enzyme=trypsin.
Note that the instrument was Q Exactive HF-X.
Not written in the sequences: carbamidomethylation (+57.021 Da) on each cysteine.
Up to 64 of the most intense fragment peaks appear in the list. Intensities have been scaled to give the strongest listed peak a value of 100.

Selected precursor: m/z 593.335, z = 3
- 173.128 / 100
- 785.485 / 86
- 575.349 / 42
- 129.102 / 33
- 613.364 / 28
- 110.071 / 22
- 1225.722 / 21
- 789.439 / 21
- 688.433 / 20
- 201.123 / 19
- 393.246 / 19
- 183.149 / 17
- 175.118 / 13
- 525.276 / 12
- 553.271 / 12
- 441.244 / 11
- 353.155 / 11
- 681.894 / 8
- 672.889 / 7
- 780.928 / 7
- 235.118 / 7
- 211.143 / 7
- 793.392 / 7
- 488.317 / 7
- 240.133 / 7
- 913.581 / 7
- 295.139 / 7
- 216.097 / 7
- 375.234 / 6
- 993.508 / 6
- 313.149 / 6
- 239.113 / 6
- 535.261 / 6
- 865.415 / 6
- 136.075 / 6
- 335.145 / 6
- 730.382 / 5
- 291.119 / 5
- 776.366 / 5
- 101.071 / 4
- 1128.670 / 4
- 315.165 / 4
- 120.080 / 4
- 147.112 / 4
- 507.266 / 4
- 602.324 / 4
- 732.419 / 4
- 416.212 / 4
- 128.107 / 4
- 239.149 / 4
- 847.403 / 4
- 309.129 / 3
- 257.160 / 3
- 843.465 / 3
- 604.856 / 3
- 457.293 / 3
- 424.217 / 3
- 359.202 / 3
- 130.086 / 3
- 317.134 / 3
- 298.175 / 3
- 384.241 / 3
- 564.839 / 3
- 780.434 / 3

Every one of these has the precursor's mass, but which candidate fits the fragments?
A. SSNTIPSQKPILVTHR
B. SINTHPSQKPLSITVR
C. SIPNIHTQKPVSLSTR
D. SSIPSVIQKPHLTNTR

B fits best. A count of matched b and y ions gives 1 for A, 23 for B, 4 for C and 1 for D.

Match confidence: 0.99
Labelled peaks: 101.071 -> immonium Q, 110.071 -> immonium H, 173.128 -> a2, 175.118 -> y1, 183.149 -> internal PL-CO, 201.123 -> b2, 211.143 -> internal PL, 216.097 -> internal NT, 235.118 -> internal HP, 239.113 -> internal TH, 257.160 -> y2-NH3, 295.139 -> internal PSQ-H2O, 298.175 -> internal PLS, 313.149 -> internal PSQ, 315.165 -> b3, 335.145 -> internal NTH-H2O, 353.155 -> internal NTH, 375.234 -> y3, 384.241 -> y7-H2O(2+), 393.246 -> y7(2+), 416.212 -> b4, 441.244 -> internal PSQK, 457.293 -> y8(2+), 488.317 -> y4, 525.276 -> a5, 535.261 -> b5-H2O, 553.271 -> b5, 564.839 -> y10(2+), 575.349 -> y5, 602.324 -> b11(2+), 604.856 -> y11-NH3(2+), 613.364 -> y11(2+), 672.889 -> y12-H2O(2+), 681.894 -> y12(2+), 688.433 -> y6, 732.419 -> y13(2+), 780.434 -> y14-H2O(2+), 780.928 -> y14-NH3(2+), 785.485 -> y7, 789.439 -> y14(2+), 847.403 -> b8-H2O, 865.415 -> b8, 913.581 -> y8, 993.508 -> b9, 1128.670 -> y10, 1225.722 -> y11